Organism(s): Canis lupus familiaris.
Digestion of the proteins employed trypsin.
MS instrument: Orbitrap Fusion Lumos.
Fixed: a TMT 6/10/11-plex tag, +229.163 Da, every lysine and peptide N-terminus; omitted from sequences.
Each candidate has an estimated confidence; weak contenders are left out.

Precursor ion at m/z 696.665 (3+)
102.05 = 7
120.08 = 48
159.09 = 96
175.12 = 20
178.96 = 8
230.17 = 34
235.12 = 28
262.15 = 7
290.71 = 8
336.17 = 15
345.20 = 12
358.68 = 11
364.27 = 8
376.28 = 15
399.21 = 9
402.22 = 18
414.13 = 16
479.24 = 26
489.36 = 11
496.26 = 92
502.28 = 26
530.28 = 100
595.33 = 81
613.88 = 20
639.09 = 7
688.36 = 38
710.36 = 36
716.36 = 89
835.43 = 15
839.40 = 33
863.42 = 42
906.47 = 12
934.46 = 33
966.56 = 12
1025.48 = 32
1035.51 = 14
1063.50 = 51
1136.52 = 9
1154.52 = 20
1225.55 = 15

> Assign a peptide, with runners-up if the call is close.
DGQWFAEWEDVPHSR, 0.99

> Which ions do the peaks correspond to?
102.05 -> imm(E), 120.08 -> imm(F), 159.09 -> imm(W), 175.12 -> y1, 230.17 -> tag ion, 235.12 -> int. PH, 262.15 -> y2, 345.20 -> b1, 399.21 -> y3, 402.22 -> b2, 479.24 -> y4-17, 496.26 -> y4, 502.28 -> a3, 530.28 -> b3, 595.33 -> y5, 688.36 -> a4, 710.36 -> y6, 716.36 -> b4, 835.43 -> a5, 839.40 -> y7, 863.42 -> b5, 934.46 -> b6, 1025.48 -> y8, 1035.51 -> a7, 1063.50 -> b7, 1136.52 -> y9-18, 1154.52 -> y9, 1225.55 -> y10

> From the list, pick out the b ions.
b1, b2, b3, b4, b5, b6 and b7.